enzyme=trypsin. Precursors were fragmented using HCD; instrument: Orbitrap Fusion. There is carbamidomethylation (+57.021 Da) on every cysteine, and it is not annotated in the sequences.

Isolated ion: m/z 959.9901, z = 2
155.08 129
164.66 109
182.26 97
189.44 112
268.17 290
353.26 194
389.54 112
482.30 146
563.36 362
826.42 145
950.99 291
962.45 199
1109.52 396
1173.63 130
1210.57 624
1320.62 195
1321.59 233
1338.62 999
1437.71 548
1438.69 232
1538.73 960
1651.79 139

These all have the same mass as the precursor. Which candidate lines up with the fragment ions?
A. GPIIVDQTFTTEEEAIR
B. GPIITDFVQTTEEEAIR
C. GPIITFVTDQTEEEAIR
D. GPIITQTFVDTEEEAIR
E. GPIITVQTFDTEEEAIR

Option: E; peptide: GPIITVQTFDTEEEAIR. The number of matched b and y ions is 6 for A, 8 for B, 8 for C, 9 for D and 12 for E.

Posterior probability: 0.99
What each peak is:
| m/z | ion |
|---|---|
| 962.45 | y8 |
| 1109.52 | y9 +F |
| 1210.57 | y10 +T |
| 1338.62 | y11 +Q |
| 1437.71 | y12 +V |
| 1538.73 | y13 +T |
| 1651.79 | y14 +I |
| 826.42 | y14^2+ |
| 155.08 | b2 +GP |
| 268.17 | b3 +I |
| 482.30 | b5 +IT |
| 1173.63 | b11 |
| 1320.62 | y11-18 |
| 1321.59 | y11-17 |
| 563.36 | b6-18 |
| 950.99 | prec-18^2+ |